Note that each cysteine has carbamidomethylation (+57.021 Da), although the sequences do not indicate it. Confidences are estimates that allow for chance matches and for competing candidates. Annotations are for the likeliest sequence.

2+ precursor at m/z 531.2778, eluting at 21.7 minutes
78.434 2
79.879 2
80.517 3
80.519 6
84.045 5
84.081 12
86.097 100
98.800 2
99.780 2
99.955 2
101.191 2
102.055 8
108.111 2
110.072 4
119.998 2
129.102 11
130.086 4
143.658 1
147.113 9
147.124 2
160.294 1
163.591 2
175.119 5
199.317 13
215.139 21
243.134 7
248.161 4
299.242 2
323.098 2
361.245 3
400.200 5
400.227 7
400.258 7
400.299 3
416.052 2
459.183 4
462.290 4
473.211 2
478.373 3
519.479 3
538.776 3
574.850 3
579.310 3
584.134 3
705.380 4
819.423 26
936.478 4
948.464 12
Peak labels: 86.097 = imm L/I, 819.423 = y7, 215.139 = a2, 84.081 = imm K-17, 948.464 = y8, 129.102 = y1-18, 147.113 = y1, 102.055 = imm E, 243.134 = b2, 84.045 = imm E-18, 459.183 = internal NDQT, 705.380 = y6, 130.086 = y1-17, 248.161 = y2, 462.290 = y4, 361.245 = y3
Likeliest peptide: IENDQTLTK (confident)
Modified residues: none
Monoisotopic mass: 1060.5401 Da
Mass error: +0.9 ppm
Matched intensity: 69%
Measured neutral mass: 1060.541 Da
Order not shown by the fragments: D4-Q5

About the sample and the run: The analysed material came from Schistosoma mansoni. Recorded for this sample: material: esophageal fragment; time: adult, 45 days after mouse infection. The peptides come from proteins digested with trypsin.